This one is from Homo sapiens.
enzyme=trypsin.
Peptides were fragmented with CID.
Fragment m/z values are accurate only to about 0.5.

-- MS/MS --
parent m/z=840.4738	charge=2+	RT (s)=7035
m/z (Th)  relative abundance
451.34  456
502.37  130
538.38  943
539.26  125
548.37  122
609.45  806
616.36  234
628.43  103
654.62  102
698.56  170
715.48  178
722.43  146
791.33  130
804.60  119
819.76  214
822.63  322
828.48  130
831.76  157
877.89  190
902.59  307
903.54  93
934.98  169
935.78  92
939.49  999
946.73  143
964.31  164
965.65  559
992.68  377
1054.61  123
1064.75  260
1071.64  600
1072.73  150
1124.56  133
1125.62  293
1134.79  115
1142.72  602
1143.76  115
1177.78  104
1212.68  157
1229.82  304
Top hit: NSMVALVENLASK[+304.2071], 0.99
Molecular formula: C66[13C]7H127N17[15N]2O23S | Calculated mass: 1678.9248 Da | Error: +4.9 ppm | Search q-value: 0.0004 | Organism: Homo sapiens | Neutral mass: 1678.933 Da
Peak labels:
538.38: y2
609.45: y3
1142.72: b11
1071.64: b10
965.65: y6
451.34: y1
1229.82: b12
1125.62: b11-NH3
1064.75: y7
616.36: b6
715.48: b7
1212.68: b12-NH3
831.76: p-H2O²⁺
1072.73: b10+i
722.43: y4
539.26: y2+i
1054.61: b10-NH3
1143.76: b11+i
1177.78: y8